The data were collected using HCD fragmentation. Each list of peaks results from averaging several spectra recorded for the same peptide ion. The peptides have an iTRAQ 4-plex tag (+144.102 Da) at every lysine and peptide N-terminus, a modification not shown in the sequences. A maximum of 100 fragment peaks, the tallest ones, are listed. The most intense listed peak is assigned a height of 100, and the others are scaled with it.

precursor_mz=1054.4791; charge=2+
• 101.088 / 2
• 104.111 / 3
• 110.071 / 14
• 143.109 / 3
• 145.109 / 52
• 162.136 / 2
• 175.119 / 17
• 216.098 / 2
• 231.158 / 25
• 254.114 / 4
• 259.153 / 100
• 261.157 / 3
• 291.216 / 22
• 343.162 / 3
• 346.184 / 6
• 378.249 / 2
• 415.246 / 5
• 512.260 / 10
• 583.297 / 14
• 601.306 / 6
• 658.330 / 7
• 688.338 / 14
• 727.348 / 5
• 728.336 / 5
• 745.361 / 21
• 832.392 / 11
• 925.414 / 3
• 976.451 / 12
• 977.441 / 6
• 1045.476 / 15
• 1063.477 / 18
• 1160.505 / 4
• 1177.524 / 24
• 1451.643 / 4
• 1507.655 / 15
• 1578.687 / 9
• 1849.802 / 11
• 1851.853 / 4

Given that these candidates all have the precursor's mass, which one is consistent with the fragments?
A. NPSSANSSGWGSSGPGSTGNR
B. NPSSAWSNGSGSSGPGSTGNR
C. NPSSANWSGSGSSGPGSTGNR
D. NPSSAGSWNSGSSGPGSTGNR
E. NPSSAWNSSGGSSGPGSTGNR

The answer is D. The matched b and y ions number 12 for A, 14 for B, 14 for C, 16 for D and 12 for E.

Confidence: 95%
Peaks accounted for: 145.109 (whole tag), 175.119 (y1), 216.098 (internal SAG), 231.158 (a1), 259.153 (b1), 343.162 (internal PSSA), 346.184 (y3), 415.246 (a3), 512.260 (b4-H2O), 583.297 (b5-H2O), 601.306 (b5), 658.330 (b6), 688.338 (y7), 727.348 (b7-H2O), 728.336 (b7-NH3), 745.361 (b7), 832.392 (y9), 925.414 (y20^2), 976.451 (y11), 977.441 (y11 isotope), 1045.476 (b9), 1063.477 (y12), 1160.505 (y13-NH3), 1177.524 (y13), 1507.655 (y16), 1578.687 (y17), 1849.802 (y20)